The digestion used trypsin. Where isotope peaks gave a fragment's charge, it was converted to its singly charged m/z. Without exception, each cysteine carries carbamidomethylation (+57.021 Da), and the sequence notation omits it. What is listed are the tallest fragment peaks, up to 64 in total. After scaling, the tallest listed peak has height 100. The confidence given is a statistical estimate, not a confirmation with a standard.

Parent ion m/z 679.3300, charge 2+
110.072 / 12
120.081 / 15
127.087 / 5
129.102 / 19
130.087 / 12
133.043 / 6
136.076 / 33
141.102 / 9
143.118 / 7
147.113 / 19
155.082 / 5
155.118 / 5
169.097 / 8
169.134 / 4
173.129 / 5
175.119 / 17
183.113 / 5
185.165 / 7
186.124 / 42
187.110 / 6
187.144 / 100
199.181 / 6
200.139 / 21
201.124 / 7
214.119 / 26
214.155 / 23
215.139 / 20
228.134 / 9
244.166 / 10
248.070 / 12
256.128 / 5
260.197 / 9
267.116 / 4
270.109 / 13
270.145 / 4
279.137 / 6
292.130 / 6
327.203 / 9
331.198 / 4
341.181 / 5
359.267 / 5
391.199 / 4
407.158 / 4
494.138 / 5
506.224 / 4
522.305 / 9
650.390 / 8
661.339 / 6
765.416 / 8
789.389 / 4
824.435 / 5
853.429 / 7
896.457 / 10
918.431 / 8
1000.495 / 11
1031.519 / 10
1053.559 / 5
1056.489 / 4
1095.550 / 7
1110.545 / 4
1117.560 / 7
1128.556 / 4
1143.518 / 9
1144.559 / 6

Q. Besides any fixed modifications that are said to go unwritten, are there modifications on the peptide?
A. Nope.

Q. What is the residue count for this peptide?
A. Peptide length = 11 residues.

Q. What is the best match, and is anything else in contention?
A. TLSCMDYQVLK
Estimated confidence: 0.99

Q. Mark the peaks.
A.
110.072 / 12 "none"
120.081 / 15 "none"
127.087 / 5 "none"
129.102 / 19 "y1-H2O+"
130.087 / 12 "y1-NH3+"
133.043 / 6 "imm. C(cam)"
136.076 / 33 "imm. Y"
141.102 / 9 "none"
143.118 / 7 "none"
147.113 / 19 "y1+"
155.082 / 5 "none"
155.118 / 5 "none"
169.097 / 8 "none"
169.134 / 4 "none"
173.129 / 5 "none"
175.119 / 17 "none"
183.113 / 5 "none"
185.165 / 7 "none"
186.124 / 42 "none"
187.110 / 6 "none"
187.144 / 100 "a2+"
199.181 / 6 "none"
200.139 / 21 "none"
201.124 / 7 "none"
214.119 / 26 "none"
214.155 / 23 "none"
215.139 / 20 "b2+"
228.134 / 9 "none"
244.166 / 10 "none"
248.070 / 12 "none"
256.128 / 5 "none"
260.197 / 9 "y2+"
267.116 / 4 "none"
270.109 / 13 "none"
270.145 / 4 "none"
279.137 / 6 "none"
292.130 / 6 "none"
327.203 / 9 "none"
331.198 / 4 "none"
341.181 / 5 "none"
359.267 / 5 "y3+"
391.199 / 4 "int YQV"
407.158 / 4 "int DYQ"
494.138 / 5 "int SCMD"
506.224 / 4 "int DYQV"
522.305 / 9 "none"
650.390 / 8 "y5+"
661.339 / 6 "none"
765.416 / 8 "y6+"
789.389 / 4 "none"
824.435 / 5 "none"
853.429 / 7 "none"
896.457 / 10 "y7+"
918.431 / 8 "none"
1000.495 / 11 "none"
1031.519 / 10 "none"
1053.559 / 5 "none"
1056.489 / 4 "y8+"
1095.550 / 7 "none"
1110.545 / 4 "none"
1117.560 / 7 "none"
1128.556 / 4 "none"
1143.518 / 9 "y9+"
1144.559 / 6 "none"